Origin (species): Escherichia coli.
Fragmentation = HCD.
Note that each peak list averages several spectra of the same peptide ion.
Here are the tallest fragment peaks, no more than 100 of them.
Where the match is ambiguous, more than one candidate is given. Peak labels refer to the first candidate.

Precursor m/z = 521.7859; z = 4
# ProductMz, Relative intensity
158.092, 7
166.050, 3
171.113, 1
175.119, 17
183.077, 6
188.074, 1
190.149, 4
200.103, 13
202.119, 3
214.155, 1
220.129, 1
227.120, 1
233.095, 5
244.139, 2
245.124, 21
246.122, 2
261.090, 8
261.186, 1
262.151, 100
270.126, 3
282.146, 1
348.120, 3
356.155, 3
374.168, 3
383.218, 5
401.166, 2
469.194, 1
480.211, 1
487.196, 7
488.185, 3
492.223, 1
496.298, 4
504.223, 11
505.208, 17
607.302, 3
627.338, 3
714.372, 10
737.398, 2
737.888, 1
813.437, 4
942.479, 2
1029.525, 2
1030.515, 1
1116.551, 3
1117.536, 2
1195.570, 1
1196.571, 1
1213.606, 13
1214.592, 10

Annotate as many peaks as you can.
158.092 -> y1-NH3, 175.119 -> y1, 183.077 -> b2-NH3, 200.103 -> b2, 261.186 -> internal AGK[+4.0251], 282.146 -> b3-NH3, 383.218 -> y3, 401.166 -> internal PSSE, 496.298 -> y4, 607.302 -> y11 2+, 627.338 -> y5, 714.372 -> y6, 737.398 -> y14 2+, 737.888 -> y14 2+ isotope, 813.437 -> y7, 942.479 -> y8, 1029.525 -> y9, 1030.515 -> y9 isotope, 1116.551 -> y10, 1117.536 -> y10 isotope, 1195.570 -> y11-H2O, 1196.571 -> y11-NH3, 1213.606 -> y11, 1214.592 -> y11 isotope

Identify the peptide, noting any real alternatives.
AQVAQIAGK[+4.0251]PSSEVSMIHAR (0.99)